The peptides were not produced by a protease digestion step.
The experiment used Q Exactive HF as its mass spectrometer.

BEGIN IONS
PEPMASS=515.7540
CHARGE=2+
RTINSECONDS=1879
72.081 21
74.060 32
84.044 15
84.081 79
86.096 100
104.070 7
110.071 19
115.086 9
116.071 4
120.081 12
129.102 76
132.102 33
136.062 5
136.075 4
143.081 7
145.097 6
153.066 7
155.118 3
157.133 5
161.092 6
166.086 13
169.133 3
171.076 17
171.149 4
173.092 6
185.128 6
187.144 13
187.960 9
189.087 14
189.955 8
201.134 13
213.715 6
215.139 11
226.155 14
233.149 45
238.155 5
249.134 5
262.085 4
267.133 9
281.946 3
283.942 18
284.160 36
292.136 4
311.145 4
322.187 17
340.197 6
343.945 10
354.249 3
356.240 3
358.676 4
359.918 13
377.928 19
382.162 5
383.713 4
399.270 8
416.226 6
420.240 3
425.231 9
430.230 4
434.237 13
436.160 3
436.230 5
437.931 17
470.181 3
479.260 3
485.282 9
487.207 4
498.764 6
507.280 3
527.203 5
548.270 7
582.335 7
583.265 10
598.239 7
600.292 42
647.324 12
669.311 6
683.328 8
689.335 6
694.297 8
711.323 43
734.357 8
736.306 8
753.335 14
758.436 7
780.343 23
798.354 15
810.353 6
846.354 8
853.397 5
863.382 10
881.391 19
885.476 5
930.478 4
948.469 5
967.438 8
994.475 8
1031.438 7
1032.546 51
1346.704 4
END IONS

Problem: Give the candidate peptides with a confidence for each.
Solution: IAHNM(ox)QSTL, probability 99%

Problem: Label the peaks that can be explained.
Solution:
132.10: y1
233.15: y2
185.13: b2
322.19: b3
436.23: b4
583.27: b5
292.14: b5²⁺
711.32: b6
798.35: b7
215.14: y2-H2O
430.23: y4-H2O
647.32: b6-CH4SO
694.30: b6-NH3
734.36: b7-CH4SO
780.34: b7-H2O
881.39: b8-H2O
157.13: a2
683.33: a6
470.18: internal-AHNM(ox)
527.20: internal-HNM(ox)Q
74.06: imm. T
84.04: imm. Q-NH3
86.10: imm. L/I
110.07: imm. H

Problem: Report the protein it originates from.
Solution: Stomatin (STOM, P27105, Homo sapiens), residues 170 to 178.

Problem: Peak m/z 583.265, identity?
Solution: That peak, m/z 583.265, is b5: the first 5 residues (IAHNM), charge 1+.